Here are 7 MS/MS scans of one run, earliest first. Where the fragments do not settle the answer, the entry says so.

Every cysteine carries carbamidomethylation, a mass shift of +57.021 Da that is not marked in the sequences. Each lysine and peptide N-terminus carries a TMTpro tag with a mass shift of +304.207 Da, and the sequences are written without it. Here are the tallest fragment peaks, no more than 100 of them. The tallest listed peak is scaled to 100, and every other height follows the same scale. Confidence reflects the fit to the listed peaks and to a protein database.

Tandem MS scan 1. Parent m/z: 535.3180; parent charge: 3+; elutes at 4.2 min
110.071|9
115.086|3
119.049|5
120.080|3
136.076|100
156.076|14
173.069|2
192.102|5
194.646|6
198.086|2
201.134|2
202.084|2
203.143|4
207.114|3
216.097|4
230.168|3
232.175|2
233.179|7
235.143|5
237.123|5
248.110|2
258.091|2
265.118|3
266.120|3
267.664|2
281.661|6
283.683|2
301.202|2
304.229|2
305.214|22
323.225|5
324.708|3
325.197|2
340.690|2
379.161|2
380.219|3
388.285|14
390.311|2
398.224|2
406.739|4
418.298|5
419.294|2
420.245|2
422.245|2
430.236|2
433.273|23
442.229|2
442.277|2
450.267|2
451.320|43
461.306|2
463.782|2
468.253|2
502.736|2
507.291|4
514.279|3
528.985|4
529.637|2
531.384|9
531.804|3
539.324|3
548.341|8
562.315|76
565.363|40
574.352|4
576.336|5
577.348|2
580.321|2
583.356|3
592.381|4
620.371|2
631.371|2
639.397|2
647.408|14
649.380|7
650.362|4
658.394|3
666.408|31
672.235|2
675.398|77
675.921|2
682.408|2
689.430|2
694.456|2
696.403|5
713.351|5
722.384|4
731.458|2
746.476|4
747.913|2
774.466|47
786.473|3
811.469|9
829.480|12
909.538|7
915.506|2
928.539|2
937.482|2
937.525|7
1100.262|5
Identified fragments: 451.320 -> y1 +K | 565.363 -> y2 +N | 666.408 -> y3 +T | 829.480 -> y4 +Y | 928.539 -> y5 +V | 433.273 -> b1 +Q | 562.315 -> b2 +E | 675.398 -> b3 +L | 774.466 -> b4 +V | 937.525 -> b5 +Y | 548.341 -> y2-NH3 | 649.380 -> y3-NH3 | 325.197 -> y3-NH3 2+ | 811.469 -> y4-H2O | 647.408 -> a3 | 746.476 -> a4 | 909.538 -> a5 | 198.086 -> int TN-H2O | 216.097 -> int TN | 237.123 -> int YT-CO | 265.118 -> int YT | 379.161 -> int YTN | 136.076 -> imm Y | 305.214 -> whole tag
Best match: QELVYTNK as its M+1 isotope
ID confidence: secure
Alternative assignments: none found
Elemental formula: C60[13C]14H121N13[15N]4O21

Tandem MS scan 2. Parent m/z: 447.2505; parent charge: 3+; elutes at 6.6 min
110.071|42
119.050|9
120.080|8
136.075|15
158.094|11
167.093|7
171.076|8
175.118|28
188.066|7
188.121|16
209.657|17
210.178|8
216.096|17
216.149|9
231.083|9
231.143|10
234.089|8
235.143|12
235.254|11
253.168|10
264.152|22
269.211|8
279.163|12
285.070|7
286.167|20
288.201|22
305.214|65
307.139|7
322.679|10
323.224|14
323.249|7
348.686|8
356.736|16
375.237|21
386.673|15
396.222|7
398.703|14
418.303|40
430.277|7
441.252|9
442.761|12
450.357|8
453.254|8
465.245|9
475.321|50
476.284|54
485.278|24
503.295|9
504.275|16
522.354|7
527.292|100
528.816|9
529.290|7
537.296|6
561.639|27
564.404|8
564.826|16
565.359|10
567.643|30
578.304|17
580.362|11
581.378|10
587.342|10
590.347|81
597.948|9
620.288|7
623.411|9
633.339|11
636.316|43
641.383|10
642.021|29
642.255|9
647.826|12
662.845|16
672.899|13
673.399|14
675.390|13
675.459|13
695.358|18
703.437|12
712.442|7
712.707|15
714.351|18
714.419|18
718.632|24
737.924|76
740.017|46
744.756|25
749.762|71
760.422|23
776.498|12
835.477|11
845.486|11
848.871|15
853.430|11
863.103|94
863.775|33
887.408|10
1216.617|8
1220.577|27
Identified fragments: 175.118 -> y1 +R | 288.201 -> y2 +L | 375.237 -> y3 +S | 188.121 -> y3 2+ | 476.284 -> y4 +T | 636.316 -> y5 +C | 418.303 -> b1 +L | 475.321 -> b2 +G | 590.347 -> b3 +D | 703.437 -> b4 +I | 158.094 -> y1-NH3 | 305.214 -> whole tag
Best match: LGDICTSLR as its M+1 isotope
ID confidence: secure
Alternative assignments: none found
Elemental formula: C50[13C]7H100N14[15N]2O18S

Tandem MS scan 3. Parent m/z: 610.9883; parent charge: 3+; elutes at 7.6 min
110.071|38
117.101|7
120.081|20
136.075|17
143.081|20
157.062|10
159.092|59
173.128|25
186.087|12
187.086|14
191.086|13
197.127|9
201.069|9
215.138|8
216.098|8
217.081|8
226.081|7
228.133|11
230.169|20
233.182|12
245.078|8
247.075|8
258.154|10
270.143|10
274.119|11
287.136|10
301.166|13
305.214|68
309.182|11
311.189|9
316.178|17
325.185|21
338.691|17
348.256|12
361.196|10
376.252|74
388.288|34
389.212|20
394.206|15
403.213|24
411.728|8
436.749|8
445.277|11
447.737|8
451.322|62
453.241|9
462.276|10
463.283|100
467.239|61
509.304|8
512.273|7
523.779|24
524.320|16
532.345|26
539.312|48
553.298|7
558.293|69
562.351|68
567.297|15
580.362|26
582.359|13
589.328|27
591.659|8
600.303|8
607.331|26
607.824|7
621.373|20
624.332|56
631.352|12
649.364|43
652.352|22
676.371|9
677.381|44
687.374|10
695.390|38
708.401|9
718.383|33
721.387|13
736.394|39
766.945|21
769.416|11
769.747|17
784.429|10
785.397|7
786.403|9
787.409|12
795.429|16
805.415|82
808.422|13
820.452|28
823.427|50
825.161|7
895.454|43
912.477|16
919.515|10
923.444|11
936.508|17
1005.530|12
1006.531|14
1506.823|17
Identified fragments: no ion series assigned
Best match: unassigned

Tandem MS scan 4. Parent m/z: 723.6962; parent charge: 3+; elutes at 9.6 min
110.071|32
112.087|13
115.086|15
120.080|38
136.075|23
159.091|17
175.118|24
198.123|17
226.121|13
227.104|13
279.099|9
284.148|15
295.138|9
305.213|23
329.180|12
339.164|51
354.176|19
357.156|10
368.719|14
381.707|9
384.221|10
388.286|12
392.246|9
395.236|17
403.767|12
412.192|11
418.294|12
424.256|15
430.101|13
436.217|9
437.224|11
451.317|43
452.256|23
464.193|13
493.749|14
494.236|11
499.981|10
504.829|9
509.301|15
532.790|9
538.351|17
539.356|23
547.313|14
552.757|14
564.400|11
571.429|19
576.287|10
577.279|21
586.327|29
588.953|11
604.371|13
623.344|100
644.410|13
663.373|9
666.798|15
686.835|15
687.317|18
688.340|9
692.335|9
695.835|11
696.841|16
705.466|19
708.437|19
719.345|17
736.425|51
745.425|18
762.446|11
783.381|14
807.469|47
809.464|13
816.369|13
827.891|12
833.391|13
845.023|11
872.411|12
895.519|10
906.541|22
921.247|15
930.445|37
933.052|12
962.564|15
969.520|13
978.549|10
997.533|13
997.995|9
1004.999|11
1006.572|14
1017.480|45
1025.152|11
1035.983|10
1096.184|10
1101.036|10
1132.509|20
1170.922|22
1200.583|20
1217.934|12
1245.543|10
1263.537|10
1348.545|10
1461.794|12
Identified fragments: 175.118 -> y1 +R | 464.193 -> y3 +CE | 577.279 -> y4 +I | 833.391 -> y6 +QQ | 930.445 -> y7 +P | 1017.480 -> y8 +S | 1132.509 -> y9 +D | 1263.537 -> y10 +M | 509.301 -> b2 +FG | 623.344 -> b3 +N | 736.425 -> b4 +L | 807.469 -> b5 +A | 906.541 -> b6 +V | 687.317 -> y5-H2O | 816.369 -> y6-NH3 | 1245.543 -> y10-H2O | 708.437 -> a4 | 354.176 -> int PQQ | 112.087 -> imm R-NH3 | 120.080 -> imm F | 305.213 -> whole tag
Best match: FGNLAVMDSPQQICER
ID confidence: secure
Alternative assignments: none found
Elemental formula: C86[13C]7H150N24[15N]2O29S2

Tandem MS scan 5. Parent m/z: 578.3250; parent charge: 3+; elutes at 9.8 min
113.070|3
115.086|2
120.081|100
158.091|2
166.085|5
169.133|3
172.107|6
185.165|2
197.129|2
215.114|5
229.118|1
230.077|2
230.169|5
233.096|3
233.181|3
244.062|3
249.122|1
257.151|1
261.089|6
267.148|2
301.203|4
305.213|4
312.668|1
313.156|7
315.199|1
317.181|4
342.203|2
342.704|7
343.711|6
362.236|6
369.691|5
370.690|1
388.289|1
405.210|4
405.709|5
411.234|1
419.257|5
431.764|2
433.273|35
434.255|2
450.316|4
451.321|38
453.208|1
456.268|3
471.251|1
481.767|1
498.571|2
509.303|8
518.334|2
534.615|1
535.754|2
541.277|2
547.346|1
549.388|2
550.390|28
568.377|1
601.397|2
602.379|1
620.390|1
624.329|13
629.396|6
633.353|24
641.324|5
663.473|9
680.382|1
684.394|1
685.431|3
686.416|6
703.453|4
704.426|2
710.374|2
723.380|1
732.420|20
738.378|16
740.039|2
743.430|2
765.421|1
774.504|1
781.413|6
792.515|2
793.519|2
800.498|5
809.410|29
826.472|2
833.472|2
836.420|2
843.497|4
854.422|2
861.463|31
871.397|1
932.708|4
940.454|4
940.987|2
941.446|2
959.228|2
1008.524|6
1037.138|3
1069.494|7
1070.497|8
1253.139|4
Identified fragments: 451.321 -> y1 +K | 550.390 -> y2 +V | 663.473 -> y3 +L | 792.515 -> y4 +E | 362.236 -> b1 +G | 509.303 -> b2 +F | 624.329 -> b3 +D | 738.378 -> b4 +N | 809.410 -> b5 +A | 940.454 -> b6 +M | 1069.494 -> b7 +E | 774.504 -> y4-H2O | 781.413 -> a5 | 230.077 -> int DN | 233.096 -> int ME-CO | 261.089 -> int ME | 342.203 -> int ELV | 120.081 -> imm F | 305.213 -> whole tag | 793.519 -> y4 isotope | 1070.497 -> b7 isotope
Best match: GFDNAMELVK as its M+1 isotope
ID confidence: secure
Alternative assignments: none found
Elemental formula: C65[13C]14H128N14[15N]4O22S

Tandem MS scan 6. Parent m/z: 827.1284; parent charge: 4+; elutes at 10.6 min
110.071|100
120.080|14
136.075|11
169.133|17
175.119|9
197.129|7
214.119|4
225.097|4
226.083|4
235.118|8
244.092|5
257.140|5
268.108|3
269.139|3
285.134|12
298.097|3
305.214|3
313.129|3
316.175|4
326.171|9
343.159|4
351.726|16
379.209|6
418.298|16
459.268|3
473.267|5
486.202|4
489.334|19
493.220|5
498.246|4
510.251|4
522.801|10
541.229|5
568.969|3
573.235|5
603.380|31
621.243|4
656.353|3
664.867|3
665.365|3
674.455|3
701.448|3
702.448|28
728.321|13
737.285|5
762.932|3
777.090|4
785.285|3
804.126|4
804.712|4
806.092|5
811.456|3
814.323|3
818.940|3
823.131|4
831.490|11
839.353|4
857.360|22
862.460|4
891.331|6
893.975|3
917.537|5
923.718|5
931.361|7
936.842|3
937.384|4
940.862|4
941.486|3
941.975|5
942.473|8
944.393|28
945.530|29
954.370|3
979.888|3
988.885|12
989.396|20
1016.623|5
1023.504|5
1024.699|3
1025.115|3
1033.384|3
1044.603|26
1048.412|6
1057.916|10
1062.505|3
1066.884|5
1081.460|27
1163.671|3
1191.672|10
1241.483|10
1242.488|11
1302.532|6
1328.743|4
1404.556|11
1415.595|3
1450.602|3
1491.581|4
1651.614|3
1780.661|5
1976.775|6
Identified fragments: 175.119 -> y1 +R | 379.209 -> y3 +GF | 510.251 -> y4 +M | 728.321 -> y6 +SM | 857.360 -> y7 +E | 944.393 -> y8 +S | 1081.460 -> y9 +H | 541.229 -> y9 2+ | 1241.483 -> y10 +C | 621.243 -> y10 2+ | 1404.556 -> y11 +Y | 1491.581 -> y12 +S | 1651.614 -> y13 +C | 1780.661 -> y14 +E | 1976.775 -> y16 +PV | 988.885 -> y16 2+ | 418.298 -> b1 +L | 489.334 -> b2 +A | 603.380 -> b3 +N | 702.448 -> b4 +V | 831.490 -> b5 +E | 945.530 -> b6 +N | 1044.603 -> b7 +V | 1191.672 -> b8 +F | 1328.743 -> b9 +H | 664.867 -> b9 2+ | 762.932 -> b11 2+ +PV | 493.220 -> y4-NH3 | 839.353 -> y7-H2O | 737.285 -> y12-H2O 2+ | 931.361 -> y15-H2O 2+ | 979.888 -> y16-H2O 2+ | 1048.412 -> y17-H2O 2+ | 656.353 -> b9-NH3 2+ | 818.940 -> b12-NH3 2+ | 941.975 -> b14-H2O 2+ | 942.473 -> b14-NH3 2+ | 1023.504 -> b15-H2O 2+ | 674.455 -> a4 | 917.537 -> a6 | 1163.671 -> a8 | 169.133 -> int PV-CO | 197.129 -> int PV | 214.119 -> int NV | 225.097 -> int HS | 226.083 -> int EN-H2O | 235.118 -> int HP | 244.092 -> int EN | 257.140 -> int FH-CO | 285.134 -> int FH | 298.097 -> int CH | 326.171 -> int PVE | 343.159 -> int NVE | 486.202 -> int PVEC | 498.246 -> int NVFH | 573.235 -> int PVECS | 110.071 -> imm H | 120.080 -> imm F | 136.075 -> imm Y | 305.214 -> whole tag | 665.365 -> b9 2+ isotope | 1242.488 -> y10 isotope
Best match: LANVENVFHPVECSYCHSESMMGFR as its M+1 isotope
ID confidence: secure
Alternative assignments: none found
Elemental formula: C136[13C]7H215N37[15N]2O43S4

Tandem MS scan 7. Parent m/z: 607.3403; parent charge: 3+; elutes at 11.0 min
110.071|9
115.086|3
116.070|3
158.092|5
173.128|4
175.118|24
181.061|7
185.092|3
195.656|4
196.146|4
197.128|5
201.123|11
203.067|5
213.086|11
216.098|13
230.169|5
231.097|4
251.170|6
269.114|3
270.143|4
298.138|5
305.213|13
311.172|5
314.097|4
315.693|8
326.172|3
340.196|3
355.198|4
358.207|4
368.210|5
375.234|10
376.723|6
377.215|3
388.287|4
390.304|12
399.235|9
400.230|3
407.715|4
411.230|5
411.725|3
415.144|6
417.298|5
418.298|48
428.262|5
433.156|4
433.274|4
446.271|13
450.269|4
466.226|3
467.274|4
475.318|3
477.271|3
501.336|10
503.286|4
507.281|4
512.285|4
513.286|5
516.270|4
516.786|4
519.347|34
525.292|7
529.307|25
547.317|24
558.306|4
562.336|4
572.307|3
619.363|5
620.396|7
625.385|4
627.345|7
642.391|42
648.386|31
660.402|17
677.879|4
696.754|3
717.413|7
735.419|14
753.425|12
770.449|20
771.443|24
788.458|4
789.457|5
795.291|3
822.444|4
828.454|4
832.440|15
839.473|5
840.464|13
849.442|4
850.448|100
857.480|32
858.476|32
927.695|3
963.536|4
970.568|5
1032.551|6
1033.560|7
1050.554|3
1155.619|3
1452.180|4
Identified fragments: 175.118 -> y1 +R | 375.234 -> y3 +SI | 446.271 -> y4 +A | 529.307 -> y5 +T[Dehydrated] | 642.391 -> y6 +L | 770.449 -> y7 +Q | 857.480 -> y8 +S | 970.568 -> y9 +L | 418.298 -> b1 +I | 519.347 -> b2 +T | 648.386 -> b3 +E | 735.419 -> b4 +S | 850.448 -> b5 +D | 963.536 -> b6 +L | 1050.554 -> b7 +S | 158.092 -> y1-NH3 | 358.207 -> y3-NH3 | 428.262 -> y4-H2O | 512.285 -> y5-NH3 | 753.425 -> y7-NH3 | 376.723 -> y7-H2O 2+ | 377.215 -> y7-NH3 2+ | 839.473 -> y8-H2O | 840.464 -> y8-NH3 | 477.271 -> y9-NH3 2+ | 501.336 -> b2-H2O | 717.413 -> b4-H2O | 832.440 -> b5-H2O | 1032.551 -> b7-H2O | 390.304 -> a1 | 620.396 -> a3 | 173.128 -> int LS-CO | 197.128 -> int LT[Dehydrated] | 201.123 -> int LS | 203.067 -> int SD | 213.086 -> int TE-H2O | 216.098 -> int SQ | 231.097 -> int TE | 355.198 -> int LT[Dehydrated]AS | 433.156 -> int TESD | 305.213 -> whole tag | 858.476 -> y8 isotope | 1033.560 -> b7-H2O isotope
Best match: ITESDLSQLT[Dehydrated]ASIR
ID confidence: favoured
Alternative assignments: ITESDLS[Dehydrated]QLTASIR [outside chance]
The fragments leave the site open.

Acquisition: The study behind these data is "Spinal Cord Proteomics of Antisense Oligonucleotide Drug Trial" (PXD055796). The sample is from Homo sapiens. The sample: run type: fraction series; material: spinal cord tissue; extract: high-pH reversed-phase peptide fraction; fraction: 87. The digest was prepared with trypsin. The mass spectrometer used was Orbitrap Astral, with HCD as the fragmentation method.